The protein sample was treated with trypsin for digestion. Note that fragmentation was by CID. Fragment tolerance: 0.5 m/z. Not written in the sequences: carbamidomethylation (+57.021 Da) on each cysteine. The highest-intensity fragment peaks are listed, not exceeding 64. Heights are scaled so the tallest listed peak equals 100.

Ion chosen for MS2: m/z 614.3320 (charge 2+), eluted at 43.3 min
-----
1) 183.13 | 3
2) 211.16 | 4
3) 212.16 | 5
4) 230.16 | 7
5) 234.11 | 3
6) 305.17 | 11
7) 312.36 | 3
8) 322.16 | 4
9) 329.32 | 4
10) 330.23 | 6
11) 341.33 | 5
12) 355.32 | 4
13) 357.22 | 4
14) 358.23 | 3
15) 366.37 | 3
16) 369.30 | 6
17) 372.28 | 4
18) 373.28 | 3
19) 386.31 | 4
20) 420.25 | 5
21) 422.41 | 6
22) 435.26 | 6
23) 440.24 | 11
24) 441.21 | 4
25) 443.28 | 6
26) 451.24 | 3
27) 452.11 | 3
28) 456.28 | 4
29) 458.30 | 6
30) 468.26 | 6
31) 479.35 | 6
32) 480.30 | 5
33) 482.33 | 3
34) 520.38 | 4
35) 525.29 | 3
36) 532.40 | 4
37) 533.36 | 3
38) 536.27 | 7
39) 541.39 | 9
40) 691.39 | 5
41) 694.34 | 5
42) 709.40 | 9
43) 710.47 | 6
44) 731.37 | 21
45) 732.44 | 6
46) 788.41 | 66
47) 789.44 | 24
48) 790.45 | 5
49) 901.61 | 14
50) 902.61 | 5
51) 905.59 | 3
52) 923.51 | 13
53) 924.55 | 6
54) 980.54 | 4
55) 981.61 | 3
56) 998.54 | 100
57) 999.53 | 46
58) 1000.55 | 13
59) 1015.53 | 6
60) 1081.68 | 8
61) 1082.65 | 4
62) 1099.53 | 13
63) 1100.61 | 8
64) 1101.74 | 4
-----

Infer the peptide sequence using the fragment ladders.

Precursor at m/z 614.3320 and 2+, hence neutral mass 1226.649 Da.

y-ion ladder, read starting at the C-terminus, from H2O plus a proton (19.018):
y2 234.11: +215.09 = tentatively K/Q + S, or N + T, order unknown
y3 305.17: +71.06 = A
y4 420.25: +115.08 = D
y? 731.37: +311.12 = a gap of unknown composition
y? 788.41: +57.04 = G
y? 901.61: +113.20 = L/I
y? 998.54: +96.93 = P
y? 1099.53: +100.99 = T
What remains between the final y ion and the whole peptide (MH+)? 128.13 = K/Q

b ladder (N-terminus first), start = proton (1.007):
b2 230.16: +229.15 = tentatively D + N, or K/Q + T, order unknown
b4 440.24: +210.08 = tentatively L/I + P, order unknown
b? 709.40: +269.16 = tentatively L/I + R, order unknown
b? 923.51: +214.11 = tentatively D + V, or L/I + T, order unknown
b? 1081.68: +158.17 = tentatively A + S, or G + T, order unknown
From the last b ion to the whole peptide (MH+, less water): 127.97 = K/Q

Joining the ladders at b 709.40 and y 731.37: 212.11 = tentatively D + P, or L/I + V, order unknown
Joining the ladders at b 709.40 and y 420.25: 99.01 = V
Joining the ladders at b 1081.68 and y 234.11: 87.13 = S

These steps get as far as (K/Q)TPLG[212.11 Da]VDAS(K/Q), leaving the gaps open. L = Leu or Ile.

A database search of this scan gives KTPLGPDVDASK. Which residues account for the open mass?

Gap 212.11 -> PD (212.080)
Peptide mass: 1226.651 Da (calculated).

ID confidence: 99%
Peak assignments:
- 212.16: b(2)-H2O+
- 230.16: b(2)+
- 234.11: y(2)+
- 305.17: y(3)+
- 420.25: y(4)+
- 422.41: b(4)-H2O+
- 440.24: b(4)+
- 441.21: b(4)+ 13C
- 451.24: y(9)++
- 479.35: b(5)-H2O+
- 541.39: b(11)++ or y(11)-H2O++
- 691.39: b(7)-H2O+
- 709.40: b(7)+
- 731.37: y(7)+
- 732.44: y(7)+ 13C
- 788.41: y(8)+
- 789.44: y(8)+ 13C
- 901.61: y(9)+
- 902.61: y(9)+ 13C
- 923.51: b(9)+
- 924.55: b(9)+ 13C
- 980.54: y(10)-H2O+
- 981.61: y(10)-H2O+ 13C
- 998.54: y(10)+
- 999.53: y(10)+ 13C
- 1081.68: b(11)+
- 1082.65: b(11)+ 13C
- 1099.53: y(11)+
- 1100.61: y(11)+ 13C